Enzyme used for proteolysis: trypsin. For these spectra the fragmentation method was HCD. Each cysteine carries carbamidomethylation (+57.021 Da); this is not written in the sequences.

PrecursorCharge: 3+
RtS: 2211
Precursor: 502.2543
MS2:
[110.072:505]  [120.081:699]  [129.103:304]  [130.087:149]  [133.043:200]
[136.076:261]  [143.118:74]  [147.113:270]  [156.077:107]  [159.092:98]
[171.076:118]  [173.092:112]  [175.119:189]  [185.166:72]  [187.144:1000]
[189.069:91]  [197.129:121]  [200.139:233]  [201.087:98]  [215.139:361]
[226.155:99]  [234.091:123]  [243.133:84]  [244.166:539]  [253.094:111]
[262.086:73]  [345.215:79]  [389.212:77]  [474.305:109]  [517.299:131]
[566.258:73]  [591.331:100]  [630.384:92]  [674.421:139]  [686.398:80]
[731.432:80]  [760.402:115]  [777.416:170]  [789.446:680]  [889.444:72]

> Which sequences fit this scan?
* CTIDHFTLTATPK (confident)

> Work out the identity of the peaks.
immonium H at 110.072 | immonium F at 120.081 | y1-H2O at 129.103 | y1-NH3 at 130.087 | a1 at 133.043 | y1 at 147.113 | y2-H2O at 226.155 | a2 at 234.091 | y2 at 244.166 | b2 at 262.086 | y3 at 345.215 | y5 at 517.299 | y6 at 630.384 | y7 at 731.432

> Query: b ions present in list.
b2.